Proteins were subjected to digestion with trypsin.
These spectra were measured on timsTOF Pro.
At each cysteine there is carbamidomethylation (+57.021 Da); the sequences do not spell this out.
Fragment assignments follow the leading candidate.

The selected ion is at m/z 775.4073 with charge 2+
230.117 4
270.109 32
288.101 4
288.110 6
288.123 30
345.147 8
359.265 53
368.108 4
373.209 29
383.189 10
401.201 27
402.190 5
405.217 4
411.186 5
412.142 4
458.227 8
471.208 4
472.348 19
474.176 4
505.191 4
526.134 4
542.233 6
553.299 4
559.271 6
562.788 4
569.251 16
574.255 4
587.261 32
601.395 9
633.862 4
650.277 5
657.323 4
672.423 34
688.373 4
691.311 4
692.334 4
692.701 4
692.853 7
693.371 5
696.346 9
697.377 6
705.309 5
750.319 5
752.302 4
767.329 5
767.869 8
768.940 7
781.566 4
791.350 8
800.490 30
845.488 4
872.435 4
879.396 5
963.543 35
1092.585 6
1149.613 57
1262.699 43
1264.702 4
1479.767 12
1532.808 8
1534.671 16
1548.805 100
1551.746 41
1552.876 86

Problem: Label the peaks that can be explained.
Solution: y10 at 1149.613 | y3 at 359.265 | y11 at 1262.699 | y8 at 963.543 | y6 at 672.423 | b6 at 587.261 | b3-18 at 270.109 | b3 at 288.123 | y7 at 800.490 | a4 at 373.209 | b4 at 401.201 | y4 at 472.348 | b6-18 at 569.251 | b4-18 at 383.189 | y5 at 601.395 | b5 at 458.227 | y9 at 1092.585 | a6 at 559.271 | b7 at 750.319

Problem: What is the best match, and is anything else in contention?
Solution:
1. ASEIGEYQAEIIVK (very strong)

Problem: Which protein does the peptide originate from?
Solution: Transposase IS200-like domain-containing protein (Amuc_2050, B2UP89), residues 244 to 257.